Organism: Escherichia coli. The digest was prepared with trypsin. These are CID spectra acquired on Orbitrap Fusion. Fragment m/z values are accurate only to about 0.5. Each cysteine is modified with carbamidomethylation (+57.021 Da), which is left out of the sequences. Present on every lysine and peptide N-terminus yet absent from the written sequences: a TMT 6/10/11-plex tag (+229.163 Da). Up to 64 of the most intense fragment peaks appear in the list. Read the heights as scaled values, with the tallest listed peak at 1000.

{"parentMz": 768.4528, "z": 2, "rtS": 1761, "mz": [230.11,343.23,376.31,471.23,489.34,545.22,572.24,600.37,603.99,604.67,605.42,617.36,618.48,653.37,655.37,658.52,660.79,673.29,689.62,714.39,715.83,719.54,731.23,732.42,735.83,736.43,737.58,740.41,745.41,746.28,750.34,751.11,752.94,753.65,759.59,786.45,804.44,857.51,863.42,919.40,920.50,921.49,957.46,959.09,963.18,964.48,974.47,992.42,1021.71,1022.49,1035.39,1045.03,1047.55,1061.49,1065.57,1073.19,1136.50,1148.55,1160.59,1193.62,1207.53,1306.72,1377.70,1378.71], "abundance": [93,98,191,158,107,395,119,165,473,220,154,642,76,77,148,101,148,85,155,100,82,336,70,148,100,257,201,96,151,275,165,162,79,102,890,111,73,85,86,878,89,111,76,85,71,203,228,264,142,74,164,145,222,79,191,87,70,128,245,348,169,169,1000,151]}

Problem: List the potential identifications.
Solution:
1. LGATTMDQLK (prob. 99%)

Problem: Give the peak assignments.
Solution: 759.59 prec-18^2; 919.40 b7; 617.36 y3; 1193.62 y9; 1160.59 b9; 1047.55 b8; 964.48 y6; 376.31 y1; 1065.57 y7; 600.37 y3-17; 471.23 b3; 732.42 y4; 655.37 b5-18; 572.24 b4; 786.45 b6-18; 489.34 y2; 714.39 y4-18; 343.23 b1; 920.50 b7 isotope; 863.42 y5; 673.29 b5; 618.48 y3 isotope; 804.44 b6; 1136.50 y8